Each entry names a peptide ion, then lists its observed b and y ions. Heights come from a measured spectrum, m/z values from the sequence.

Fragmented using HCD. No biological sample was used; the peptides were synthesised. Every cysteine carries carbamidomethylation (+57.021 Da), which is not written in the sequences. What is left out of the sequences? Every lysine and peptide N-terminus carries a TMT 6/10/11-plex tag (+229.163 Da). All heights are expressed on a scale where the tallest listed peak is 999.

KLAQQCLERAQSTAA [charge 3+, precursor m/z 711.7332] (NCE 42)
(161.092, 519) "y2"; (262.140, 40) "y3"; (294.218, 999) "b1++"; (350.760, 849) "b2++"; (386.278, 979) "b3++"
(450.308, 689) "b4++"; (514.337, 559) "b5++"; (587.428, 440) "b1"; (594.352, 519) "b6++"; (650.894, 210) "b7++"
(700.512, 160) "b2"; (704.369, 240) "y7"; (715.416, 220) "b8++"; (793.466, 30) "b9++"; (833.411, 70) "y8"
(899.608, 90) "b4"; (946.495, 90) "y9"; (1027.666, 50) "b5"; (1106.526, 120) "y10"; (1234.584, 70) "y11"
(1362.643, 70) "y12"; (1433.680, 50) "y13"; (1546.764, 40) "y14"

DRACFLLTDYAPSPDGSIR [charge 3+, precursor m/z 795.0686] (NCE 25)
(414.714, 250) "y8++"; (432.257, 125) "y4"; (661.342, 624) "b9++"; (742.874, 375) "b10++"; (778.392, 999) "b11++"
(828.421, 749) "y8"; (899.458, 125) "y9"; (976.475, 250) "b15++"; (1062.521, 250) "y10"

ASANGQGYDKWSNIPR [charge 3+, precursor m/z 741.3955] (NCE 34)
(175.119, 230) "y1"; (272.172, 330) "y2"; (301.207, 210) "b1"; (385.256, 50) "y3"; (388.239, 110) "b2"
(459.276, 140) "b3"; (499.299, 50) "y4"; (565.338, 999) "y7++"; (573.319, 140) "b4"; (586.331, 90) "y5"
(622.851, 60) "y8++"; (630.341, 90) "b5"; (704.383, 50) "y9++"; (725.888, 220) "b10++"; (732.893, 160) "y10++"
(758.399, 110) "b6"; (772.410, 110) "y6"; (796.923, 40) "y11++"; (815.421, 80) "b7"; (818.928, 70) "b11++"
(825.433, 80) "y12++"; (862.444, 50) "b12++"; (882.455, 100) "y13++"; (917.974, 80) "y14++"; (919.465, 420) "b13++"
(961.490, 150) "y15++"; (976.007, 140) "b14++"; (978.484, 40) "b8"; (1024.534, 200) "b15++"; (1093.511, 280) "b9"
(1129.668, 60) "y7"

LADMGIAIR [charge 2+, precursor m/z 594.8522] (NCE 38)
(175.119, 999) "y1"; (288.203, 80) "y2"; (343.254, 320) "b1"; (359.240, 70) "y3"; (414.291, 140) "b2"
(472.324, 20) "y4"; (529.318, 689) "b3"; (660.386, 859) "y6"; (717.380, 529) "b5"; (775.413, 80) "y7"
(830.464, 270) "b6"; (846.450, 190) "y8"; (901.501, 300) "b7"; (1014.586, 90) "b8"

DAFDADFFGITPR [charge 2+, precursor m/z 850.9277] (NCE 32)
(175.119, 128) "y1"; (272.172, 257) "y2"; (345.197, 557) "b1"; (373.219, 143) "y3"; (416.234, 300) "b2"
(419.235, 14) "y7++"; (486.303, 29) "y4"; (543.325, 100) "y5"; (563.303, 200) "b3"; (678.330, 885) "b4"
(690.393, 71) "y6"; (749.367, 86) "b5"; (837.462, 999) "y7"; (864.394, 913) "b6"; (952.489, 71) "y8"
(1011.462, 157) "b7"; (1023.526, 485) "y9"; (1138.553, 100) "y10"; (1158.531, 71) "b8"; (1215.552, 157) "b9"
(1285.621, 100) "y11"; (1328.636, 57) "b10"; (1356.658, 114) "y12"; (1429.684, 43) "b11"

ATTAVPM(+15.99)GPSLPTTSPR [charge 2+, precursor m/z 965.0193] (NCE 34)
(175.119, 26) "y1"; (272.172, 66) "y2"; (301.207, 197) "b1"; (359.204, 39) "y3"; (402.255, 131) "b2"
(460.251, 26) "y4"; (503.303, 210) "b3"; (574.340, 789) "b4"; (628.819, 26) "y12++"; (658.352, 131) "y6"
(673.408, 999) "b5"; (771.436, 26) "y7"; (917.496, 13) "b7"; (955.521, 39) "y9"; (1012.542, 66) "y10"
(1256.630, 171) "y12"; (1271.687, 13) "b11"; (1355.699, 13) "y13"; (1426.736, 13) "y14"

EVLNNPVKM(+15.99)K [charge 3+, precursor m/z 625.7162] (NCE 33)
(359.213, 749) "b1"; (376.276, 500) "y1"; (458.281, 500) "b2"; (523.311, 250) "y2"; (538.849, 749) "y5++"
(571.365, 500) "b3"; (595.870, 250) "y6++"; (652.892, 250) "y7++"; (676.919, 999) "b8++"; (685.408, 500) "b4"
(709.434, 250) "y8++"; (799.451, 999) "b5"

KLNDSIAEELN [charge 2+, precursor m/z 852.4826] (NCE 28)
(133.061, 30) "y1"; (246.145, 50) "y2"; (375.187, 10) "y3"; (504.230, 10) "y4"; (508.811, 40) "b5++"
(565.353, 110) "b6++"; (575.267, 10) "y5"; (587.428, 20) "b1"; (600.871, 130) "b7++"; (665.393, 280) "b8++"
(729.914, 999) "b9++"; (786.456, 529) "b10++"; (929.582, 40) "b4"; (1016.614, 10) "b5"; (1129.698, 40) "b6"
(1200.735, 30) "b7"; (1329.778, 20) "b8"; (1458.820, 20) "b9"

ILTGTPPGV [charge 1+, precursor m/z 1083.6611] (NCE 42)
(175.108, 30) "y2"; (272.160, 759) "y3"; (343.254, 999) "b1"; (369.213, 509) "y4"; (456.338, 490) "b2"
(557.386, 290) "b3"; (614.407, 320) "b4"; (715.455, 50) "b5"

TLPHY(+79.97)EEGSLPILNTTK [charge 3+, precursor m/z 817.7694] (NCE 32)
(331.218, 40) "b1"; (339.710, 100) "b4++"; (376.276, 230) "y1"; (444.302, 170) "b2"; (461.225, 220) "b5++"
(477.323, 350) "y2"; (508.321, 430) "y7++"; (525.747, 330) "b6++"; (541.355, 20) "b3"; (564.863, 40) "y8++"
(578.371, 320) "y3"; (590.268, 420) "b7++"; (618.779, 529) "b8++"; (662.295, 659) "b9++"; (678.414, 120) "b4"
(692.414, 729) "y4"; (718.837, 250) "b10++"; (767.363, 120) "b11++"; (805.498, 599) "y5"; (823.905, 80) "b12++"
(918.582, 120) "y6"; (921.443, 30) "b5"; (937.469, 20) "b14++"; (1015.635, 999) "y7"; (1050.486, 30) "b6"
(1128.719, 40) "y8"; (1179.528, 30) "b7"; (1236.550, 40) "b8"; (1272.772, 40) "y10"; (1323.582, 40) "b9"
(1436.666, 120) "b10"

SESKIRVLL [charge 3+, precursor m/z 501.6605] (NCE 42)
(132.102, 110) "y1"; (245.186, 100) "y2"; (317.202, 90) "b1"; (445.771, 999) "b4++"; (485.852, 10) "y6++"
(500.355, 60) "y4"; (502.313, 539) "b5++"; (529.368, 70) "y7++"; (533.277, 40) "b3"; (580.364, 20) "b6++"
(593.890, 80) "y8++"; (613.440, 30) "y5"